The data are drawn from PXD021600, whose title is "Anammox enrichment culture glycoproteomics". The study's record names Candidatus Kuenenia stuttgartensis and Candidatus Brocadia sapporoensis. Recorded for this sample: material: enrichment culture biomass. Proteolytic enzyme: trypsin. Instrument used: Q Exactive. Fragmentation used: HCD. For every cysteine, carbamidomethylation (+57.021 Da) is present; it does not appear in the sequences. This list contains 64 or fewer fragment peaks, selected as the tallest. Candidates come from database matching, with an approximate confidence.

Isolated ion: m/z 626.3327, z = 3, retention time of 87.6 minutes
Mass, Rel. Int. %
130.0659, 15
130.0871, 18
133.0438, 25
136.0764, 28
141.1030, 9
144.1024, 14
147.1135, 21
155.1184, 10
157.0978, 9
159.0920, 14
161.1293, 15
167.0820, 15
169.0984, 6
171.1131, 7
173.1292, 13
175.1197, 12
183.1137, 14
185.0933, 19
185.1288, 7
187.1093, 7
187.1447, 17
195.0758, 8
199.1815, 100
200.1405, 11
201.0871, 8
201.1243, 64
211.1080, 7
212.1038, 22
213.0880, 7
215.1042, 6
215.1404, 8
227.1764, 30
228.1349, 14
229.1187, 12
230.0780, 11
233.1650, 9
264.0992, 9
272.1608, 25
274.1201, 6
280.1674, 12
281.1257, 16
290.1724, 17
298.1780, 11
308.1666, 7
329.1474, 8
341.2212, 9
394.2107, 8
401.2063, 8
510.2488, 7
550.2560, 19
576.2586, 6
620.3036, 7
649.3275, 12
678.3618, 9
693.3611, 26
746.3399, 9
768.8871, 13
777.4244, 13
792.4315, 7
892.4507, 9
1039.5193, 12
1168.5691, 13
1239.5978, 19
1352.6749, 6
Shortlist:
1. IINPSLAEFDKVMEE[+14.0157]K - 0.85
Elemental formula: C84H137N19O27S; Precursor error: +5.9 ppm; Explained intensity: 40%; Bonds covered: 12 of 15; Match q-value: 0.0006; Precursor neutral mass: 1875.976 Da; Residues whose order the peaks leave open: P4-S5, M13-E14
Assignments:
m/z 130.0871: y1-NH3
m/z 147.1135: y1
m/z 199.1815: a2
m/z 227.1764: b2
m/z 272.1608: y2-H2O
m/z 280.1674: internal PSL-H2O
m/z 290.1724: y2
m/z 298.1780: internal PSL
m/z 341.2212: b3
m/z 401.2063: y3-H2O
m/z 550.2560: y4
m/z 620.3036: y10²⁺
m/z 649.3275: y5
m/z 768.8871: y13²⁺
m/z 777.4244: y6
m/z 892.4507: y7
m/z 1039.5193: y8
m/z 1168.5691: y9
m/z 1239.5978: y10
m/z 1352.6749: y11